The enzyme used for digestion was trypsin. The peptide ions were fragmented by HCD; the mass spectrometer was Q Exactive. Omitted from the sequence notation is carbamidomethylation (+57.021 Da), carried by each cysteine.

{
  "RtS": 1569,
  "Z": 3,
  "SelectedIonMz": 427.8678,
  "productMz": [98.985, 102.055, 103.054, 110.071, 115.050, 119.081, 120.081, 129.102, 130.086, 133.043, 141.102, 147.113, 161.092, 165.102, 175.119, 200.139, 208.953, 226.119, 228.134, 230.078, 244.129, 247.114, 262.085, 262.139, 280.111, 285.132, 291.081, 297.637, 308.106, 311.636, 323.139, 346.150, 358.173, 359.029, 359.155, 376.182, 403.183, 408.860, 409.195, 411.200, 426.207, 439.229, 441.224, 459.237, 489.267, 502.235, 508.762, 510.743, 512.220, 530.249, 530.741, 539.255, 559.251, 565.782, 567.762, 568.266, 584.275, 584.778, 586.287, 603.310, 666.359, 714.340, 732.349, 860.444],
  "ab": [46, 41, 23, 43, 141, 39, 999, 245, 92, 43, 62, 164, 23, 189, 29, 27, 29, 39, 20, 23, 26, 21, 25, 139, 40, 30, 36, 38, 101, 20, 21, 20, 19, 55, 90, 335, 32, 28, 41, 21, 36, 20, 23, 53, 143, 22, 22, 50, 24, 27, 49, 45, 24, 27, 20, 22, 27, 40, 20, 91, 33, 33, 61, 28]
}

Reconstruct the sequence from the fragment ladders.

The neutral mass of the precursor (m/z 427.8678, 3+) is 1280.582 Da.

y series from the C-terminal end, starting value H2O + H+ (19.018):
y1 147.113: +128.095 = K
y2 262.139: +115.026 = D
y3 376.182: +114.043 = N
y4 489.267: +113.085 = L/I
y5 603.310: +114.043 = N
y6 732.349: +129.039 = E
Taking the last y ion from MH+ leaves 549.24 = unidentified residues

These steps get as far as [549.24 Da]ENLNDK, leaving the gaps open. Any L could be I.

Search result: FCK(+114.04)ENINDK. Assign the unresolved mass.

The gap of 549.24 is FC(+57.02)K(+114.04), calculated 549.237.
The whole peptide comes to 1280.582 Da, against 1280.582 measured.

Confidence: very high, 99%
Annotation: {"102.055": "imm(E)", "120.081": "imm(F)", "129.102": "y1-H2O+", "130.086": "y1-NH3+", "133.043": "imm(C(cam))", "147.113": "y1+", "200.139": "internal NI-CO", "228.134": "internal NI", "230.078": "internal ND", "244.129": "y2-H2O+", "262.139": "y2+", "280.111": "a2+", "308.106": "b2+", "358.173": "y3-H2O+", "359.155": "y3-NH3+", "376.182": "y3+", "489.267": "y4+", "567.762": "y8++", "568.266": "y8++ isotope", "586.287": "y5-NH3+", "603.310": "y5+", "714.340": "y6-H2O+", "732.349": "y6+"}